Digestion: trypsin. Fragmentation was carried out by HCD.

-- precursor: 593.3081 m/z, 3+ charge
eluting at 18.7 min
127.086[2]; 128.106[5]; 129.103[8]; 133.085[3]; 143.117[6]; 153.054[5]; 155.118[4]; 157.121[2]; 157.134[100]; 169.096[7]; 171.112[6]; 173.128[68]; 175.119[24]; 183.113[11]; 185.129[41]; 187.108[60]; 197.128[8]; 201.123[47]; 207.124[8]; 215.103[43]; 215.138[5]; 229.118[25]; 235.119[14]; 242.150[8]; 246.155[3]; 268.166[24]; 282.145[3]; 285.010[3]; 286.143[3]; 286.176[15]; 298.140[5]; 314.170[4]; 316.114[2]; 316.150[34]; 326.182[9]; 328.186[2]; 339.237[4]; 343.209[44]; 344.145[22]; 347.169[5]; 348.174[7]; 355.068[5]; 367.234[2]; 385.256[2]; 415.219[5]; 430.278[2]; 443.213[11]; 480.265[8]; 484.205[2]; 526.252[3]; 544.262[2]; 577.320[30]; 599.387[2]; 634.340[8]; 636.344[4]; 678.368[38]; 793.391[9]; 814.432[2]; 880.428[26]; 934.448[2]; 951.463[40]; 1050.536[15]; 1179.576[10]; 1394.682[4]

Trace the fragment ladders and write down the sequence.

A precursor at m/z 593.3081 with charge 3+ means a neutral mass of 1776.902 Da.

Reading the y ions from the C-terminus, with water plus a proton (19.018) as the start:
y1 175.119: +156.101 = R
y2 246.155: +71.036 = A
y3 343.209: +97.054 = P
y4 480.265: +137.056 = H
y5 577.320: +97.055 = P
y6 678.368: +101.048 = T
y7 793.391: +115.023 = D
y8 880.428: +87.037 = S
y9 951.463: +71.035 = A
y10 1050.536: +99.073 = V
y11 1179.576: +129.040 = E
From: last y ion; to: whole peptide (MH+); difference: 598.33 = a gap of unknown composition

b ladder as read from the N-terminus, with a proton (1.007) as the base:
b2 185.129: +184.122 = a gap (could be A + L/I, in either order)
b3 286.176: +101.047 = T

Joining the ladders at b 286.176 and y 1179.576: 313.17 = a gap of unknown composition

From these steps alone: <184.122>T<313.17>EVASDTPHPAR.

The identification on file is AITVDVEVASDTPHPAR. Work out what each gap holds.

Gap 184.122 -> AI (184.121)
Gap 313.17 -> VDV (313.164)
The peptide's calculated mass is 1776.901 Da.

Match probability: 0.99
Ion assignments: 157.134 -> a2; 173.128 -> int(TV-CO); 187.108 -> int(VD-CO); 201.123 -> int(TV); 343.209 -> y3; 215.103 -> int(VD); 185.129 -> b2; 951.463 -> y9; 678.368 -> y6; 316.150 -> int(TVD); 577.320 -> y5; 880.428 -> y8; 229.118 -> int(VE); 175.119 -> y1; 268.166 -> b3-H2O; 344.145 -> int(DVE); 286.176 -> b3; 1050.536 -> y10; 235.119 -> int(PH); 183.113 -> int(TV-H2O); 443.213 -> int(VDVE); 1179.576 -> y11; 793.391 -> y7; 326.182 -> y3-NH3; 207.124 -> int(PH-CO); 480.265 -> y4; 197.128 -> int(IT-H2O); 169.096 -> int(PA); 143.117 -> int(VA-CO); 171.112 -> int(VA); 415.219 -> int(TVDV); 298.140 -> int(TVD-H2O); 215.138 -> int(IT); 314.170 -> int(VDV); 246.155 -> y2; 328.186 -> int(VEV); 367.234 -> b4-H2O